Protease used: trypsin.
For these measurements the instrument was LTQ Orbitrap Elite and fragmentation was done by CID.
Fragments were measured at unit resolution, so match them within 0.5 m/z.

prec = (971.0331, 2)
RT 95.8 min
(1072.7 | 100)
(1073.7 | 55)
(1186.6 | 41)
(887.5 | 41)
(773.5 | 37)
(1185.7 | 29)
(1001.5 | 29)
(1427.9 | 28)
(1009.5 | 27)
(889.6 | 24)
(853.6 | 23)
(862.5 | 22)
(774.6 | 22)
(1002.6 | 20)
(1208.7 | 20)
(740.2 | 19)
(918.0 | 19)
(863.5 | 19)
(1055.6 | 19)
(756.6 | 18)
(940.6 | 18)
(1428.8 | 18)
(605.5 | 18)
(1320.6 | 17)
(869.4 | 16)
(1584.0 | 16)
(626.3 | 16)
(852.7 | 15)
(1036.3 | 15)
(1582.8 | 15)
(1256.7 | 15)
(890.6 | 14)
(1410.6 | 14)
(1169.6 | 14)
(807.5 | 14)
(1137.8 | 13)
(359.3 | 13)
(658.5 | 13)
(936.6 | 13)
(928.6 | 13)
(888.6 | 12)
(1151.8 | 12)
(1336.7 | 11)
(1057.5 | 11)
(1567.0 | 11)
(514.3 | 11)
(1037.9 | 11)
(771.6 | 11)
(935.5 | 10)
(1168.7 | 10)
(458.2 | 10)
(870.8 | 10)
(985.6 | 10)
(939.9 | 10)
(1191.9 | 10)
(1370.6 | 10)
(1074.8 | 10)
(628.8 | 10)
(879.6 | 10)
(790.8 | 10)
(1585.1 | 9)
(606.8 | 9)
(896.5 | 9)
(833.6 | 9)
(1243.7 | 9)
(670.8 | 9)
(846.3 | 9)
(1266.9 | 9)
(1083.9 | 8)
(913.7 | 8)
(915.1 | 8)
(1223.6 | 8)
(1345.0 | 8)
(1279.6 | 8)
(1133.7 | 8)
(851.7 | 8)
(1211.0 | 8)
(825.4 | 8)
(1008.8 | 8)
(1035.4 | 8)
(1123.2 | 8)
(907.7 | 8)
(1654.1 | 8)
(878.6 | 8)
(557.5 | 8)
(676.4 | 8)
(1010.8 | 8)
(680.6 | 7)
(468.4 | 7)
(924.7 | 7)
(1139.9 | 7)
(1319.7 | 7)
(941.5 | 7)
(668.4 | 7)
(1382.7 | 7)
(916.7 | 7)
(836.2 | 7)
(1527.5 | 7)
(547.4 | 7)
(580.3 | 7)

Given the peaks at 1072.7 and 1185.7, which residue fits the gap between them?
The residue matching the gap of 113.0 is leucine or isoleucine (L/I), residue mass 113.1.

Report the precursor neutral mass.
The expression (m/z − 1.00728) × 2 evaluates to 1940.052 Da.

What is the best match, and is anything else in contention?
SAELIGNAIANNPAFVALR - 99%

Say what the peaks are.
[(359.3, "y3"), (458.2, "y4"), (514.3, "b5"), (605.5, "y5"), (658.5, "y6-H2O"), (668.4, "b7-NH3"), (676.4, "y6"), (756.6, "b8 or y7-NH3"), (773.5, "y7"), (774.6, "y7 M+1"), (869.4, "b9 or y8-H2O"), (887.5, "y8"), (888.6, "y8 M+1"), (940.6, "b10"), (941.5, "b10 M+1"), (1001.5, "y9"), (1002.6, "y9 M+1"), (1055.6, "y10-NH3"), (1072.7, "y10"), (1073.7, "y10 M+1"), (1168.7, "b12"), (1185.7, "y11"), (1256.7, "y12"), (1319.7, "b14-NH3"), (1336.7, "b14"), (1427.9, "y14"), (1428.8, "y14 M+1"), (1582.8, "b16"), (1584.0, "b16 M+1")]

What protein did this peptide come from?
Prohibitin (LOC123123738, A0A3B6N0S4, Triticum aestivum), residues 229 to 247; the same sequence is also encoded elsewhere (other genes: 3).